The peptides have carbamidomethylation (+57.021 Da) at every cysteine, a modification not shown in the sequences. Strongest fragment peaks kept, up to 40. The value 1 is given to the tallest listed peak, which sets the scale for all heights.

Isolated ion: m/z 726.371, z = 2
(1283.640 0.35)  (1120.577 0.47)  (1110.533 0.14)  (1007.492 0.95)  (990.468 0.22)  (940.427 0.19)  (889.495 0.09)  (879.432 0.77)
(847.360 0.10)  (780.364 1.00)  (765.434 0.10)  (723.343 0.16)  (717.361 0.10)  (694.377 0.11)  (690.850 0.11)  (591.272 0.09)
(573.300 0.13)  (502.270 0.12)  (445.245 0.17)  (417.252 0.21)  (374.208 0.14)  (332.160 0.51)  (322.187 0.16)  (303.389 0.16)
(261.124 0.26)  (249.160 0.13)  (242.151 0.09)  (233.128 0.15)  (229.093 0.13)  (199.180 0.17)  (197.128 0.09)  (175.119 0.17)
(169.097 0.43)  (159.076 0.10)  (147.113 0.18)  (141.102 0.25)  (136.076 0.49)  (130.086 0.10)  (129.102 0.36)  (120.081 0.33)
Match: APYIQVGGNTEFR
Chance of being right: 99%
PTMs: none
Molecular formula: C65H98N18O20
Theoretical neutral mass: 1450.7205 Da
Intensity explained: 79%
Bond coverage: 9 of 12
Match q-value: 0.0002
Neutral mass: 1450.727 Da
Order not fixed by the main ion series: G8-E11
Matched peaks: y1 +R = 175.119; y2 +F = 322.187; y6 = 723.343; y7 +G = 780.364; y8 +V = 879.432; y9 +Q = 1007.492; y10 +I = 1120.577; y11 +Y = 1283.640; y12++ +P = 690.850; b2 +AP = 169.097; b3 +Y = 332.160; b4 +I = 445.245; b5 +Q = 573.300; y9-NH3 = 990.468; a2 = 141.102; a4 = 417.252; prec-H2O++ = 717.361; internal GGN = 229.093; internal PY-CO = 233.128; internal IQ = 242.151; internal PY = 261.124; internal PYI = 374.208; internal PYIQ = 502.270; Imm-F = 120.081; Imm-Y = 136.076

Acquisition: Digestion of the proteins employed trypsin. Precursor fragmentation: HCD.